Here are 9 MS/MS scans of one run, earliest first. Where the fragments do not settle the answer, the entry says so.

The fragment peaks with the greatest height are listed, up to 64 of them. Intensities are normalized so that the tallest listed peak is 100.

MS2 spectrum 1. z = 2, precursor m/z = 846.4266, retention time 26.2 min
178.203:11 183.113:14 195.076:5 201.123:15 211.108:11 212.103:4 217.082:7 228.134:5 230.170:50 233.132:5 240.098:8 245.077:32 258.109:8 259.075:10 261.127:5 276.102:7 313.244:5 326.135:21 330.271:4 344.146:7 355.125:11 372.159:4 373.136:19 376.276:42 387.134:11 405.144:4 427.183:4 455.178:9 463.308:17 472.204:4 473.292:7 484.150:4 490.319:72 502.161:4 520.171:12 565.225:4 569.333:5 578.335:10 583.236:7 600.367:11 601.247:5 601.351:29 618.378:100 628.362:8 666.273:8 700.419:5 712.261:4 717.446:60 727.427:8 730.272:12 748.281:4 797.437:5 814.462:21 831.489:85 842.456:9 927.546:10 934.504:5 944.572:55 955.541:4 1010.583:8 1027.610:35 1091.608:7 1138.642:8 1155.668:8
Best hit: EVDEQM(ox)LNVQNK(tmt) (0.99)
Chemical formula: C67[13C]4H119N18[15N]O26S; Precursor neutral mass: 1690.839 Da
Matched peaks: a2 at 201.123 | b2-H2O at 211.108 | internal-DE-CO at 217.082 | internal-LN at 228.134 | intact tag at 230.170 | internal-M(ox)L-CO at 233.132 | internal-EQ-H2O at 240.098 | internal-DE at 245.077 | internal-EQ at 258.109 | internal-M(ox)L at 261.127 | internal-QM(ox) at 276.102 | b3-H2O at 326.135 | b3 at 344.146 | internal-DEQ-H2O at 355.125 | internal-DEQ at 373.136 | y1 at 376.276 | internal-EQM(ox)-H2O at 387.134 | internal-EQM(ox) at 405.144 | b4-H2O at 455.178 | internal-VDEQ at 472.204 | y2-NH3 at 473.292 | y2 at 490.319 | internal-DEQM(ox) at 520.171 | b5-H2O at 583.236 | y3-H2O at 600.367 | b5 at 601.247 | y3-NH3 at 601.351 | y3 at 618.378 | y4-NH3 at 700.419 | y4 at 717.446 | b6-H2O at 730.272 | b6 at 748.281 | y5-NH3 at 814.462 | y5 at 831.489 | y6-NH3 at 927.546 | y6 at 944.572 | y7-CH4SO at 1027.610 | y7 at 1091.608 | y8-CH4SO at 1155.668

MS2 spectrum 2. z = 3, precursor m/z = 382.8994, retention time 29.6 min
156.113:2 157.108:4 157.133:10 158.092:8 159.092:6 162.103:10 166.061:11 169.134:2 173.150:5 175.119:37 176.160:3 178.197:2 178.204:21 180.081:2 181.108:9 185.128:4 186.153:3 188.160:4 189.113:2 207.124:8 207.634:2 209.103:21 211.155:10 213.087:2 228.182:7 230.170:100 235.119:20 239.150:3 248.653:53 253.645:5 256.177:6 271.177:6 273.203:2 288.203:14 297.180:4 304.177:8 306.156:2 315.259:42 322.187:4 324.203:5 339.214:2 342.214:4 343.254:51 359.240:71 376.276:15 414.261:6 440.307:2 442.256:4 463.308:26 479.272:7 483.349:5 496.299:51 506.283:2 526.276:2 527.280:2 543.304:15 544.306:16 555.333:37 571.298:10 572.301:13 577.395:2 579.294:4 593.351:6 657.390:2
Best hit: RVWELSK(tmt) (0.70) or none of these (0.30)
Precursor neutral mass: 1145.676 Da
Matched peaks: immonium W at 159.092 | a2 at 228.182 | intact tag at 230.170 | b2-NH3 at 239.150 | b2 at 256.177 | y1 at 376.276 | a3 at 414.261 | b3 at 442.256 | y2 at 463.308 | a4 at 543.304 | b4 at 571.298

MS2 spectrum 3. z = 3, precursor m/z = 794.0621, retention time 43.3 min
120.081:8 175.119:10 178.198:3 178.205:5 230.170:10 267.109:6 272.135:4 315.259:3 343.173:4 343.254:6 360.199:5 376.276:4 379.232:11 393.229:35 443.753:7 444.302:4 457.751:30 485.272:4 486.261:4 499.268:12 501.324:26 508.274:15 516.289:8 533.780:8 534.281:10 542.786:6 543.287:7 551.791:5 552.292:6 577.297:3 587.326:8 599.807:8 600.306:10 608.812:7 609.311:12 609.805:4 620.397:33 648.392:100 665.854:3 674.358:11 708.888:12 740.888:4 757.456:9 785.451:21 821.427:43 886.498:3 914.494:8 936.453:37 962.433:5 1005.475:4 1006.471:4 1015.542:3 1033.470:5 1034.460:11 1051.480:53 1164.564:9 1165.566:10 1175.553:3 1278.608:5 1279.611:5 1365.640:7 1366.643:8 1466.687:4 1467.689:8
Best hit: (tmt)-LTGFHETSNIN(deam)DFSAGVANR (0.99)
Chemical formula: C100[13C]4H159N28[15N]O35; Precursor neutral mass: 2379.164 Da
Matched peaks: immonium F at 120.081 | y1 at 175.119 | intact tag at 230.170 | internal-HE at 267.109 | y2-NH3 at 272.135 | a1 at 315.259 | y3-NH3 at 343.173 | b1 at 343.254 | y3 at 360.199 | b5^2+ at 393.229 | b2 at 444.302 | b6^2+ at 457.751 | b3 at 501.324 | b7^2+ at 508.274 | y5 at 516.289 | b8-H2O^2+ at 542.786 | b8-H2O^2+ iso1 at 543.287 | b8^2+ at 551.791 | b8^2+ iso1 at 552.292 | y6 at 587.326 | b9-H2O^2+ at 599.807 | b9-H2O^2+ iso1 at 600.306 | b9^2+ at 608.812 | a4 at 620.397 | b4 at 648.392 | y7 at 674.358 | a5 at 757.456 | b5 at 785.451 | y8 at 821.427 | a6 at 886.498 | b6 at 914.494 | y9 at 936.453 | b7 at 1015.542 | y10-H2O at 1033.470 | y10-NH3 at 1034.460 | y10 at 1051.480 | y11 at 1164.564 | y11 iso1 at 1165.566 | y12 at 1278.608 | y12 iso1 at 1279.611 | y13 at 1365.640 | y13 iso1 at 1366.643 | y14 at 1466.687

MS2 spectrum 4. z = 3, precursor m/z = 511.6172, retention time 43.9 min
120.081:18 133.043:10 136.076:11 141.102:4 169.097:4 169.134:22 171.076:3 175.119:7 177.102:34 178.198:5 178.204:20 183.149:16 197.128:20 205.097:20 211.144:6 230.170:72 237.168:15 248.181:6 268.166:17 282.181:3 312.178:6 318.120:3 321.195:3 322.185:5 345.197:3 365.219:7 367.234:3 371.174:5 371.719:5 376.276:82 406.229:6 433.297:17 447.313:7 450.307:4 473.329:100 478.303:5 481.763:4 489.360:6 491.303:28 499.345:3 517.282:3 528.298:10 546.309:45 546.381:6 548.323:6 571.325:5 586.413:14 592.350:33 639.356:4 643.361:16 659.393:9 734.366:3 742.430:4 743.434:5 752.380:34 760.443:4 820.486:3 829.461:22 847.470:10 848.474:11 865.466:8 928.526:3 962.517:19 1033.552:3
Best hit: GFVPVAPIC(cam)TDK(tmt) (0.99)
Chemical formula: C67[13C]4H114N15[15N]O19S; Precursor neutral mass: 1531.830 Da
Matched peaks: immonium F at 120.081 | immonium C(cam) at 133.043 | a2 at 177.102 | b2 at 205.097 | intact tag at 230.170 | internal-PVA at 268.166 | internal-API at 282.181 | internal-PVAP at 365.219 | internal-VPVA at 367.234 | internal-PIC(cam) at 371.174 | y1 at 376.276 | internal-PVAPI at 478.303 | y6^2+ at 481.763 | y2 at 491.303 | y7^2+ at 517.282 | b6 at 571.325 | y3 at 592.350 | y4-H2O at 734.366 | y4 at 752.380 | y5 at 865.466 | y6 at 962.517 | y7 at 1033.552

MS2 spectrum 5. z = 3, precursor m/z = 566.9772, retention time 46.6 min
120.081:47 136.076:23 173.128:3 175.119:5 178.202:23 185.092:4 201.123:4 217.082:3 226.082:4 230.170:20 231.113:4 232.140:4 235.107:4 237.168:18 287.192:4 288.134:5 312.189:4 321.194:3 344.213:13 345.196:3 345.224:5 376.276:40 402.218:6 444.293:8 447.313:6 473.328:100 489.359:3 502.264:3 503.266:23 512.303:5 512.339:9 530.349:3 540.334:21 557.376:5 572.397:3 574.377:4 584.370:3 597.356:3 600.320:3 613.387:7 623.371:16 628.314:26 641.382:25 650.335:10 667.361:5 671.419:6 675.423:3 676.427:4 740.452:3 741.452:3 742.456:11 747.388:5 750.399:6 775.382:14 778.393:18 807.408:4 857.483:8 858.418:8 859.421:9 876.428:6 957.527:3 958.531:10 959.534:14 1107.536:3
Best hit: (tmt)-DGPEFTFTTPK(tmt) selected as M+1 (0.99)
Chemical formula: C73[13C]8H122N14[15N]2O23; Precursor neutral mass: 1697.910 Da (M+1 peak)
Matched peaks: immonium F at 120.081 | intact tag at 230.170 | y2^2+ at 237.168 | b1 at 345.196 | y1 at 376.276 | b2 at 402.218 | y2 at 473.328 | y3 at 574.377 | a4 at 600.320 | b4 at 628.314 | y4 at 675.423 | y4 iso1 at 676.427 | a5 at 747.388 | b5 at 775.382 | b6-H2O at 858.418 | b6-H2O iso1 at 859.421 | b6 at 876.428

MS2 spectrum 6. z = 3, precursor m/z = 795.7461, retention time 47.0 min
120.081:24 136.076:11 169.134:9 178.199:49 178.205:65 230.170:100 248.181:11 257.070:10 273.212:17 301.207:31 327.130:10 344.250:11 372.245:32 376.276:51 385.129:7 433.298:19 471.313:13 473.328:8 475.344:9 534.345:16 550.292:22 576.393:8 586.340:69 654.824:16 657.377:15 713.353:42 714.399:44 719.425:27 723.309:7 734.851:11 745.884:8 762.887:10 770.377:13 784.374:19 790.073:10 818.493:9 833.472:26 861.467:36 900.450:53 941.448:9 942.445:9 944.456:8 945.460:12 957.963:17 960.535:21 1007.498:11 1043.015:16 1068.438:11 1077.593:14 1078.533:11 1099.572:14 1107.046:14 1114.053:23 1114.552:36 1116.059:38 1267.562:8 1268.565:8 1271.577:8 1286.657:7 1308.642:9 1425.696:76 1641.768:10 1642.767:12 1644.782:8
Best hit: (tmt)-AAVDAGFVPNDMQVGQTGK(tmt), carrying a sodium ion in place of a proton (+21.982 Da) at an undetermined site (0.90)
Precursor neutral mass: 2384.216 Da
Matched peaks: immonium F at 120.081 | intact tag at 230.170 | a1 at 273.212 | b1 at 301.207 | a2 at 344.250 | b2 at 372.245 | y1 at 376.276 | y2 at 433.298 | b3 at 471.313 | y3 at 534.345 | b4 at 586.340 | b5 at 657.377 | y11^2+ at 713.353 | b6 at 714.399 | y5 at 719.425 | y12^2+ at 762.887 | p-NH3^3+ at 790.073 | y6 at 818.493 | a7 at 833.472 | b7 at 861.467 | y15^2+ at 900.450 | y16^2+ at 957.963 | b8 at 960.535 | y17^2+ at 1007.498 | y18^2+ at 1043.015 | y8 at 1077.593 | b11 at 1308.642 | y11 at 1425.696

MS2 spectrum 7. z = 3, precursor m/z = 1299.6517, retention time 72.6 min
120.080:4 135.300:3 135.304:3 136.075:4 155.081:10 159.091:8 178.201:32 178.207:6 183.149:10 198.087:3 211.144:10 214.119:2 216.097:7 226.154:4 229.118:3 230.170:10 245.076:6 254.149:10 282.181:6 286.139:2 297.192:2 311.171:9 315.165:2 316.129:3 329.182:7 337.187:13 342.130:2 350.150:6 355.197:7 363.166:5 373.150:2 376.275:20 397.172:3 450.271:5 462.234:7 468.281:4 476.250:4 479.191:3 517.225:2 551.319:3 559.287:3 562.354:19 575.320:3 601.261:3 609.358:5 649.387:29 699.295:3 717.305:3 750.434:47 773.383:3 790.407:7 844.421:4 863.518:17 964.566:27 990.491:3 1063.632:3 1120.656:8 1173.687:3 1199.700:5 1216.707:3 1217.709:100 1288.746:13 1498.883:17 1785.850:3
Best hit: NTIFTNVAETSDGGVYWEGIDEPLAPGVTITSWK(tmt) (0.90)
Chemical formula: C174[13C]4H267N40[15N]O57; Precursor neutral mass: 3895.933 Da
Matched peaks: immonium F at 120.080 | immonium Y at 136.075 | internal-PG at 155.081 | immonium W at 159.091 | internal-PL-CO at 183.149 | b2-H2O at 198.087 | internal-PL at 211.144 | internal-NV at 214.119 | b2 at 216.097 | internal-ID at 229.118 | intact tag at 230.170 | internal-DE at 245.076 | internal-PGV at 254.149 | internal-PLA at 282.181 | internal-GID at 286.139 | b3-H2O at 311.171 | internal-TNV at 315.165 | internal-WE at 316.129 | b3 at 329.182 | internal-DEP at 342.130 | internal-YW at 350.150 | internal-PGVT at 355.197 | internal-FTN at 363.166 | internal-WEG at 373.150 | y1 at 376.275 | internal-FTNV at 462.234 | internal-PGVTI at 468.281 | b4 at 476.250 | internal-YWE at 479.191 | b5-H2O at 559.287 | y2 at 562.354 | y9^2+ at 609.358 | y3 at 649.387 | y4 at 750.434 | b7-NH3 at 773.383 | b7 at 790.407 | b8-NH3 at 844.421 | y5 at 863.518 | y6 at 964.566 | b9 at 990.491 | y7 at 1063.632 | y8 at 1120.656 | y9-H2O at 1199.700 | y9 at 1217.709 | y10 at 1288.746 | y12 at 1498.883

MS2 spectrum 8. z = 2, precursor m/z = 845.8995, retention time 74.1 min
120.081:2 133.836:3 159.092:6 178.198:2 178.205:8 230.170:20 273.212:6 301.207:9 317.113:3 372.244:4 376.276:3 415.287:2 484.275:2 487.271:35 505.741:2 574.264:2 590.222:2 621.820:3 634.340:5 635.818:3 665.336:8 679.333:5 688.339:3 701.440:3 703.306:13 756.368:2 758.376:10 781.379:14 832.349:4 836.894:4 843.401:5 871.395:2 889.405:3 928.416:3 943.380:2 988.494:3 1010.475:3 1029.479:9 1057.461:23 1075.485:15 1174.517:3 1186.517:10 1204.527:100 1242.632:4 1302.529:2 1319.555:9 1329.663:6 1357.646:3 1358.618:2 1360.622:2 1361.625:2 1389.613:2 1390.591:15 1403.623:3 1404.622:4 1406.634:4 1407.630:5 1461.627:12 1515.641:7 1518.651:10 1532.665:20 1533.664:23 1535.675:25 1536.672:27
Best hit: no reliable match
Precursor neutral mass: 1689.784 Da

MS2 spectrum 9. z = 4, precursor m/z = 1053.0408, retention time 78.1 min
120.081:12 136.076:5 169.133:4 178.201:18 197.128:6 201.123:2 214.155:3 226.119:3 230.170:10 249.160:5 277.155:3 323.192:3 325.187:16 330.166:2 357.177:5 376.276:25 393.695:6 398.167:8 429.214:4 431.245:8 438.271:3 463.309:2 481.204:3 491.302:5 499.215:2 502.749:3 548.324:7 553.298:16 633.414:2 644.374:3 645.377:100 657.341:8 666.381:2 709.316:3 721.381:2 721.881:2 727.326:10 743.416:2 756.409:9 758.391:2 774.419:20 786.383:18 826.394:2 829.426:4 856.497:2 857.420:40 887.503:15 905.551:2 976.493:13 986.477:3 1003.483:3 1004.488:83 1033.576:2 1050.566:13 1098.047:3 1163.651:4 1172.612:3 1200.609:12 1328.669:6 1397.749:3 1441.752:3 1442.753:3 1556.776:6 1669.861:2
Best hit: (tmt)-GGSPEEAFPVQLDLTTNPQGDTLDVSFLYLEPGDK(tmt) selected as M+1 (0.98)
Chemical formula: C183[13C]8H293N41[15N]2O63; Precursor neutral mass: 4208.134 Da (M+1 peak)
Matched peaks: immonium F at 120.081 | immonium Y at 136.076 | internal-PV-CO at 169.133 | internal-PV at 197.128 | internal-PQ at 226.119 | intact tag at 230.170 | internal-LY-CO at 249.160 | internal-LY at 277.155 | y4^2+ at 323.192 | internal-PVQ at 325.187 | internal-DLT at 330.166 | internal-QLD at 357.177 | y1 at 376.276 | internal-PQGD at 398.167 | b3 at 431.245 | internal-PVQL at 438.271 | y2 at 491.302 | internal-PQGDT at 499.215 | y3 at 548.324 | internal-PVQLD at 553.298 | y4 at 645.377 | b5 at 657.341 | internal-PVQLDL at 666.381 | y5-H2O at 756.409 | a6 at 758.391 | y5 at 774.419 | b6 at 786.383 | a7 at 829.426 | b7 at 857.420 | y6 at 887.503 | a8 at 976.493 | b8-H2O at 986.477 | b8 at 1004.488 | y7 at 1050.566 | y8 at 1163.651 | a10 at 1172.612 | b10 at 1200.609 | b11 at 1328.669 | y10 at 1397.749 | b12 at 1441.752 | b12 iso1 at 1442.753 | b13 at 1556.776 | b14 at 1669.861

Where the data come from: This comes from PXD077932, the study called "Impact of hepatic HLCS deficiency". The origin of the sample is Mus musculus. Sample conditions: run type: fraction series; material: liver; genotype: Hlcs floxed; time: 24 h fasted; tmt mix: eGFP-injected control and iCre-injected Hlcs liver knockout; fraction: 2. Enzyme: trypsin. Data were collected with HCD fragmentation on Orbitrap Fusion Lumos.